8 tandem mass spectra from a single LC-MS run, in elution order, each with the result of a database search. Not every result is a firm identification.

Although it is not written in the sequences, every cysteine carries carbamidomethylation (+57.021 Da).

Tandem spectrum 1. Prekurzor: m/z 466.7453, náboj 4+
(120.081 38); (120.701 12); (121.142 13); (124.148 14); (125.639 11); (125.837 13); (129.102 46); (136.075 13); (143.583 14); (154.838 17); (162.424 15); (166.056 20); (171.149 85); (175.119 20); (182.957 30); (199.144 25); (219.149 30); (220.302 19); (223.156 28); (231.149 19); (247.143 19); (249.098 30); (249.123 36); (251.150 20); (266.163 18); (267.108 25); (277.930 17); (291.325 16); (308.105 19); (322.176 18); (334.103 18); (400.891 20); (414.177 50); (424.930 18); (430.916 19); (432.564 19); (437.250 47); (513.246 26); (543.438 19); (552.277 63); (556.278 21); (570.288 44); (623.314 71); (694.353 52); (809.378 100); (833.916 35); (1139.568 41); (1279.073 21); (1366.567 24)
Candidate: VVFEHITTKDAADYVR, probability 0.99
Mods: none | Monoisotopic mass: 1862.9527 Da | Share of listed intensity explained: 59% | Bonds covered: 8 of 15 | Observed mass: 1862.952 Da | Residues whose order the peaks leave open: F3-I6, T7-K9, Y14-V15
Identified fragments: y1 +R = 175.119, y3 +YV = 437.250, y4 +D = 552.277, y5 +A = 623.314, y6 +A = 694.353, y7 +D = 809.378, y10 +TTK = 1139.568, y10(2+) = 570.288, b2 +VV = 199.144, a2 = 171.149, int VF-28 = 219.149, int HI-28 = 223.156, int VF = 247.143, int EH-18 = 249.098, int HI = 251.150, int EH = 267.108, int FEH = 414.177, int VFEH = 513.246, immonium F = 120.081, immonium Y = 136.075

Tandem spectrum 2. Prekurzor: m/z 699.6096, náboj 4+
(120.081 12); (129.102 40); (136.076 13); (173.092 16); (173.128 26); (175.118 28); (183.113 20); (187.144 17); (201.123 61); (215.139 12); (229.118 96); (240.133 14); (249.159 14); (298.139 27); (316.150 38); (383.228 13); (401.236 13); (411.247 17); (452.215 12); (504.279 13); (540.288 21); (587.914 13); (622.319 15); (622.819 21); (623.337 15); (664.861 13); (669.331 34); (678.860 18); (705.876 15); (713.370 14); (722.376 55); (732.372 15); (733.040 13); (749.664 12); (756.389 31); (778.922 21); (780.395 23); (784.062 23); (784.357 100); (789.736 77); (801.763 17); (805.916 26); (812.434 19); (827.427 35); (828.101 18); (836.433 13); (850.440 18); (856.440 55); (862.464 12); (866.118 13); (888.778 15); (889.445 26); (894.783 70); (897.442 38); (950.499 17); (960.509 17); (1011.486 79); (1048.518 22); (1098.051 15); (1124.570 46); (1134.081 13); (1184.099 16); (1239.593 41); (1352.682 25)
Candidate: IDSLTAVSRQDEKLDINIDEEVHR, probability 0.99
Mods: none | Monoisotopic mass: 2794.4097 Da | Share of listed intensity explained: 64% | Bonds covered: 16 of 23 | Observed mass: 2794.409 Da | Residues whose order the peaks leave open: T5-A6, S8-K13, V22-H23
Identified fragments: y1 +R = 175.118, y3 +VH = 411.247, y4 +E = 540.288, y5 +E = 669.331, y6 +D = 784.357, y7 +I = 897.442, y8 +N = 1011.486, y9 +I = 1124.570, y10 +D = 1239.593, y11 +L = 1352.682, y17(2+) = 1048.518, y18(2+) +V = 1098.051, y18(3+) = 732.372, y20(2+) +TA = 1184.099, y20(3+) = 789.736, y21(3+) +L = 827.427, y22(3+) +S = 856.440, y23(3+) +D = 894.783, b2 +ID = 229.118, b3 +S = 316.150, b13(2+) = 722.376, b14(2+) +L = 778.922, b15(2+) +D = 836.433, b3-18 = 298.139, b13-18(2+) = 713.370, a2 = 201.123, int TA = 173.092, int LT-28 = 187.144, int LT = 215.139

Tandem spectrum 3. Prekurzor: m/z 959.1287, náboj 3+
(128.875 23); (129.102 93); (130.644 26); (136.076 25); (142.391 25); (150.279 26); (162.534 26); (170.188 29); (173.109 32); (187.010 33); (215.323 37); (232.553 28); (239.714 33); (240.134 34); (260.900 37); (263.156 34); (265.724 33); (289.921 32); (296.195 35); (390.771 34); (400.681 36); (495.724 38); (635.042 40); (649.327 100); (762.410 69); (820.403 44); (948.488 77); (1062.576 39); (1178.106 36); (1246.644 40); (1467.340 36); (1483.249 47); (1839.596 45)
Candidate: AVGKGAYEM[Oxidation]AYSQQENALWLATSQSR, probability 0.60
Observed mass: 2874.364 Da
Identified fragments: y6 = 649.327, y7 +L = 762.410, y8 +W = 948.488, y11 +NAL = 1246.644, immonium Y = 136.076

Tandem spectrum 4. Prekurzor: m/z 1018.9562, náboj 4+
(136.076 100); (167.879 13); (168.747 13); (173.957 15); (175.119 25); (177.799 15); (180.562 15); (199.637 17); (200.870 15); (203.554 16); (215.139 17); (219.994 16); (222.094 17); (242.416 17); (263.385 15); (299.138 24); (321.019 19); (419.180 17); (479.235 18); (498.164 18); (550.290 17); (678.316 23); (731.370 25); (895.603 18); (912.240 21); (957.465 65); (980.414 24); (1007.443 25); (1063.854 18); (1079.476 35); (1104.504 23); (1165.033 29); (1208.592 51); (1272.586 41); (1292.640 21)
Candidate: MYGEKQENVYYYITTLNENYHM[Oxidation]PAM[Oxidation]PEGAEEGIR, probability 0.60
Observed mass: 4071.796 Da
Identified fragments: y1 +R = 175.119, y7 = 731.370, y9 +PE = 957.465, y9(2+) = 479.235, y10 +M[Oxidation] = 1104.504, y12 +PA = 1272.586, b8 = 980.414, b9 +V = 1079.476, y12-64 = 1208.592, int IT = 215.139, immonium Y = 136.076

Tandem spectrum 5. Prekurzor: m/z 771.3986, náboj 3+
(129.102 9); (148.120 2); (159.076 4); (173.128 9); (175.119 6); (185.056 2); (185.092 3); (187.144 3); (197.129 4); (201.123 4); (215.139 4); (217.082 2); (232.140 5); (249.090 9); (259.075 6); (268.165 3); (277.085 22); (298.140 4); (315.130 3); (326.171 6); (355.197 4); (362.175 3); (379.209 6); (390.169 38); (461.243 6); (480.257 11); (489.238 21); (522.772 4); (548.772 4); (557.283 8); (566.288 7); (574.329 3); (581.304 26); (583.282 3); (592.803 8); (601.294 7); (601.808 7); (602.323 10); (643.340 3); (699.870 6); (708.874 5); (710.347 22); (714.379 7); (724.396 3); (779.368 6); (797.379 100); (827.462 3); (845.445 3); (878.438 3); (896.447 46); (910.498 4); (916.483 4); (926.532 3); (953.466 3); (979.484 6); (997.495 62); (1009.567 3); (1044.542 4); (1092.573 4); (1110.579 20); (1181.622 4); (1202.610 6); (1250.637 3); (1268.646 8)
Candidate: M[Oxidation]ELVLKDAQSALTVSETTFGR, probability 0.99
Mods: oxidation on M1 | Monoisotopic mass: 2311.1730 Da | Share of listed intensity explained: 89% | Bonds covered: 18 of 20 | Observed mass: 2311.174 Da | Residues whose order the peaks leave open: M1-E2, K6-D7
Identified fragments: y1 +R = 175.119, y2 +G = 232.140, y3 +F = 379.209, y4 +T = 480.257, y5 +T = 581.304, y6 +E = 710.347, y7 +S = 797.379, y8 +V = 896.447, y9 +T = 997.495, y10 +L = 1110.579, y11 +A = 1181.622, y12 +S = 1268.646, b2 +M[Oxidation]E = 277.085, b3 +L = 390.169, b4 +V = 489.238, b5 +L = 602.323, b7 +KD = 845.445, b8 +A = 916.483, b9 +Q = 1044.542, b9(2+) = 522.772, b10(2+) +S = 566.288, b11 +A = 1202.610, b11(2+) = 601.808, b13(2+) +LT = 708.874, y7-18 = 779.368, y8-18 = 878.438, y9-18 = 979.484, y10-18 = 1092.573, y12-18 = 1250.637, b2-18 = 259.075, b3-64 = 326.171, b10-18(2+) = 557.283, b11-18(2+) = 592.803, b13-18(2+) = 699.870, a2 = 249.090, a3 = 362.175, a4 = 461.243, a5 = 574.329, int SA = 159.076, int TV-28 = 173.128, int LT-28 = 187.144, int LT-18 = 197.129, int TV = 201.123, int LT = 215.139, int SE = 217.082, int DAQ = 315.130

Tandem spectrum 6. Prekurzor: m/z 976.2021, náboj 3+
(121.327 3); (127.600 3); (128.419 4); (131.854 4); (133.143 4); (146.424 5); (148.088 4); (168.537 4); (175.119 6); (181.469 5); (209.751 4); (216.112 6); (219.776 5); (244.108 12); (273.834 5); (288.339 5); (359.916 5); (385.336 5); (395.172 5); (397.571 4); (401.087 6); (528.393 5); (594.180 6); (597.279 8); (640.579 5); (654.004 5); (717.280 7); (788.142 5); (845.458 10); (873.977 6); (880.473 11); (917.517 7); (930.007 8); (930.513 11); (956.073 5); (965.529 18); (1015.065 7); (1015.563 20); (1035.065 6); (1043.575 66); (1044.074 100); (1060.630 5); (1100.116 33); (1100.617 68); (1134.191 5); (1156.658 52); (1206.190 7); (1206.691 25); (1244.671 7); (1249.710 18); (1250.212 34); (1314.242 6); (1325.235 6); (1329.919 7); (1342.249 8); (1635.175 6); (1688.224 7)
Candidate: GWGQSVIIGVAVAGQEISTRPFQLVTGR, probability 0.90
Mods: none | Monoisotopic mass: 2925.5825 Da | Share of listed intensity explained: 69% | Bonds covered: 12 of 27 | Observed mass: 2925.584 Da | Residues whose order the peaks leave open: G1-W2, G3-Q4, A13-R20, P21-G27
Identified fragments: y1 +R = 175.119, y8 = 917.517, y16(2+) = 880.473, y17(2+) +V = 930.007, y18(2+) +A = 965.529, y19(2+) +V = 1015.065, y20(2+) +G = 1043.575, y21(2+) +I = 1100.116, y22(2+) +I = 1156.658, y23(2+) +V = 1206.190, y24(2+) +S = 1249.710, y26(2+) +GQ = 1342.249, b2 +GW = 244.108, y11-17 = 1244.671, y20-17(2+) = 1035.065, b6-18 = 597.279, a2 = 216.112, y17(2+) iso1 = 930.513, y20(2+) iso1 = 1044.074, y21(2+) iso1 = 1100.617, y24(2+) iso1 = 1250.212

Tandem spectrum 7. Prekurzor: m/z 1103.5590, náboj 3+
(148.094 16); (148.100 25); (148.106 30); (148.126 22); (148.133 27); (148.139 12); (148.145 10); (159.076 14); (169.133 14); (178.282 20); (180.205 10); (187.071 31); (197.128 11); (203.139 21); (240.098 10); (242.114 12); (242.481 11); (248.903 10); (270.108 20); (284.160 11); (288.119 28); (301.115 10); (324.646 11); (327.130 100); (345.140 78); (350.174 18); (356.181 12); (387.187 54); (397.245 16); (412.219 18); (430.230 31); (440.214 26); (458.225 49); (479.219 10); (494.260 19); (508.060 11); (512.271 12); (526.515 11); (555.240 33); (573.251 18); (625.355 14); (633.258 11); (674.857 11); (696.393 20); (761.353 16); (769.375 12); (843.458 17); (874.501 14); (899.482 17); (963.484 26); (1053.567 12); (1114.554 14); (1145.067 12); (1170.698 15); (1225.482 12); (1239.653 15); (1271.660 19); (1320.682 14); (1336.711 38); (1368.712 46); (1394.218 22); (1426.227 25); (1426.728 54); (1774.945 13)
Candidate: DATGIDPVSLIAFDKVVM[Oxidation]TADAVKQVEEM[Oxidation]LA, probability 0.90
Mods: oxidation on M18 and oxidation on M29 | Monoisotopic mass: 3307.6567 Da | Share of listed intensity explained: 59% | Bonds covered: 10 of 30 | Observed mass: 3307.655 Da | Residues whose order the peaks leave open: D1-A2, P7-V8, S9-V23, K24-E27, L30-A31
Identified fragments: y2 +LA = 203.139, y3 +M[Oxidation] = 350.174, y4 +E = 479.219, y8 = 963.484, y25(2+) = 1368.712, y26(2+) +D = 1426.227, b2 +DA = 187.071, b3 +T = 288.119, b4 +G = 345.140, b5 +I = 458.225, b6 +D = 573.251, b8 +PV = 769.375, y8-64 = 899.482, y25-64(2+) = 1336.711, b3-18 = 270.108, b4-18 = 327.130, b5-18 = 440.214, b6-18 = 555.240, a2 = 159.076, a5 = 430.230, int PV-28 = 169.133, int PV = 197.128, int PVS = 284.160, int TGID = 387.187, int PVSL = 397.245, y26(2+) iso1 = 1426.728

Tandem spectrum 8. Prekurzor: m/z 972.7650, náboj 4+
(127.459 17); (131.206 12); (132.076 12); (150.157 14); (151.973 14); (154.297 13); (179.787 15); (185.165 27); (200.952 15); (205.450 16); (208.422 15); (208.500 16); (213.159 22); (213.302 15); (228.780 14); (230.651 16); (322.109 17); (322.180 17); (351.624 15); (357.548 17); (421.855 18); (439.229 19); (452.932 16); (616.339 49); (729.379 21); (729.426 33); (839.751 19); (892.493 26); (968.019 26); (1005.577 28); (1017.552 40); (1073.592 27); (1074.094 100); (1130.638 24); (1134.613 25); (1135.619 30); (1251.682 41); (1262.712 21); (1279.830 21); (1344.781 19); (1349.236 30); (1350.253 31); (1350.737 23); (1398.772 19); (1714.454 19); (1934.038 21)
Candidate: LVTYQTDANGQPVNQILVEAATDIAKELYLGAVVDR, probability 0.90
Mods: none | Monoisotopic mass: 3887.0316 Da | Share of listed intensity explained: 34% | Bonds covered: 10 of 35 | Observed mass: 3887.031 Da | Residues whose order the peaks leave open: L1-V2, T3-Q11, P12-I16, L17-V18, E19-A25, G31-R36
Identified fragments: y6 = 616.339, y7 +L = 729.426, y8 +Y = 892.493, y9 +L = 1005.577, y10 +E = 1134.613, y11 +K = 1262.712, y18 = 1934.038, y20(2+) +LV = 1073.592, y25(2+) = 1349.236, b2 +LV = 213.159, a2 = 185.165, int QPVN = 439.229, y10 iso1 = 1135.619

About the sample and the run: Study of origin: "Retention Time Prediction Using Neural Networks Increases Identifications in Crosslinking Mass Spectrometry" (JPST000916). Organism of origin: Escherichia coli. The sample: material: Fanconi anaemia monoubiquitin ligase complex; extract: SCX fractionation; fraction: SCX 25 to 28. The proteins had been digested by trypsin. Run on Q Exactive.